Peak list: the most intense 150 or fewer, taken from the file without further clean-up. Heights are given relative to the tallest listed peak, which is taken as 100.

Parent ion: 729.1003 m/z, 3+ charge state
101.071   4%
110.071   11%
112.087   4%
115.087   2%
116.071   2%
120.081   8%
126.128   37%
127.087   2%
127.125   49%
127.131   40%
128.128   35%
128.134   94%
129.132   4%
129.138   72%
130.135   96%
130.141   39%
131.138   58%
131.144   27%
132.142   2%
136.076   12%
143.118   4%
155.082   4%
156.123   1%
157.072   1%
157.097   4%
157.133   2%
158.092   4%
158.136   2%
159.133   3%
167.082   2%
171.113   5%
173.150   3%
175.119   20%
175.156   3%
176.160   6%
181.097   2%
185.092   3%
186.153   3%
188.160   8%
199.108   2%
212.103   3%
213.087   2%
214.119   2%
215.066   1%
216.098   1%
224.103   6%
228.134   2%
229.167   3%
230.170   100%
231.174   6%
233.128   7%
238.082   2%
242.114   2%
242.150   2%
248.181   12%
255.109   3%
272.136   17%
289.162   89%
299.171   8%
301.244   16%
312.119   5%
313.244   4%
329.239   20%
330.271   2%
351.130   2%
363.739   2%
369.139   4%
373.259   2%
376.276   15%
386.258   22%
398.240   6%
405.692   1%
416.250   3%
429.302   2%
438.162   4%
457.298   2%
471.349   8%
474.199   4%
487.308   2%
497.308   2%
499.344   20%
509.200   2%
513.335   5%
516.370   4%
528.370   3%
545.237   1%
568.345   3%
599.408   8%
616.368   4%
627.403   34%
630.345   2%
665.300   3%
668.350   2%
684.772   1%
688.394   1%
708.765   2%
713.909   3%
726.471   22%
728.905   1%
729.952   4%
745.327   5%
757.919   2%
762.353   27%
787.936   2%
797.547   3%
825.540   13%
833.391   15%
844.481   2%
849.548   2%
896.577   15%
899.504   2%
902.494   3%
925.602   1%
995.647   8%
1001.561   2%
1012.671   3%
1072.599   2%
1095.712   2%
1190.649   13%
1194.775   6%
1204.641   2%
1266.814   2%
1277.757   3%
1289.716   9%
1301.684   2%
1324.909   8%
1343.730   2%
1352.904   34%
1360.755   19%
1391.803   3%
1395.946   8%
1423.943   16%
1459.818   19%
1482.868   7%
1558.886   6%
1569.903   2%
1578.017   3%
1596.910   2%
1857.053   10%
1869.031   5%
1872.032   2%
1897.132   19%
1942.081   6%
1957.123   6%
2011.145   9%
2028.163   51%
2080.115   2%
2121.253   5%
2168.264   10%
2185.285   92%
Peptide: [TMT6plex]-VGLQVVAVK[TMT6plex]APGFGDNR
Confidence: 0.99
Lower-ranked matches: none found
Elemental formula: C93[13C]8H167N25[15N]2O26
Calculated monoisotopic mass: 2184.2785 Da
Share of listed intensity explained: 79%
Cleavages seen: 14 of 16
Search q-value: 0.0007
Source protein: 60 kDa heat shock protein, mitochondrial (HSPD1, P10809)
Protein's organism: Homo sapiens
Measured neutral mass: 2184.279 Da
Order not shown by the fragments: F13-D15
Ions assigned:
cleaved tag 230.17
reporter ion 130.14
reporter ion 128.13
precursor 2185.29
y2 289.16
reporter ion 129.14
reporter ion 131.14
reporter ion 127.13
reporter ion 127.13
reporter ion 130.14
reporter ion 126.13
reporter ion 128.13
b4 627.40
b9 1352.90
reporter ion 131.14
y7 762.35
b5 726.47
b2 386.26
y1 175.12
b1 329.24
b3 499.34
y12 1459.82
y11 1360.76
b15 1897.13
y2-NH3 272.14
b10 1423.94
a1 301.24
b7 896.58
y8 833.39
b6 825.54
y9 1190.65
y16 1857.05
y10 1289.72
a9 1324.91
a4 599.41
imm(F) 120.08
a3 471.35
b8 995.65
a10 1395.95
internal GLQ 299.17
cleaved tag+i 231.17
y13 1558.89
internal GLQV 398.24
internal GL 171.11
y7-NH3 745.33
imm(Q) 101.07
internal PG 155.08
y1-NH3 158.09
reporter ion 129.13
imm(R-NH3) 112.09
internal GL-CO 143.12
internal PGFGD 474.20
b12 1578.02
a6 797.55
internal AVK[TMT6plex] 528.37
y6 665.30
reporter ion+i 132.14
internal QV 228.13
internal LQ 242.15
internal K[TMT6plex]A 429.30
y11-NH3 1343.73
internal PG-CO 127.09

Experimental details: The material is from Homo sapiens. Conditions of this sample: material: esophageal biopsy; multiplexed: Barrett's esophagus, paired adjacent normal and non-Barrett's control biopsies. The protease here was trypsin. Analysis was carried out on Q Exactive HF-X. Note that fragments of known charge are reported as if singly charged.